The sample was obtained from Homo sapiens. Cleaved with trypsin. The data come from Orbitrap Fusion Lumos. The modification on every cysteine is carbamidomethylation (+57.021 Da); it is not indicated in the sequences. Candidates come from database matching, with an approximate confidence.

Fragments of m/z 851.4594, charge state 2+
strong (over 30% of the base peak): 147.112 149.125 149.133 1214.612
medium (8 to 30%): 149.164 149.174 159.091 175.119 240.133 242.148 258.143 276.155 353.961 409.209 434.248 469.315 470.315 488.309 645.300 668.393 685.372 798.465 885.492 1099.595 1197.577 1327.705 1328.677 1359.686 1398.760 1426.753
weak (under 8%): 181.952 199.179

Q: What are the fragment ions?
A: 147.112 y1 +K, 276.155 y2 +E, 488.309 y4 +LV, 685.372 b5, 798.465 b6 +L, 885.492 b7 +S, 1099.595 b9 +VD, 1214.612 b10 +D, 1327.705 b11 +L, 1426.753 b12 +V, 258.143 y2-H2O, 434.248 b7-H2O²⁺, 1197.577 b10-NH3, 159.091 immonium W

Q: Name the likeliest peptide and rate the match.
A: RWQTLLSVDDLVEK
ID confidence: almost certain

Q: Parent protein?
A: N-acetylglucosamine-6-sulfatase (GNS, P15586), residues 292 to 305.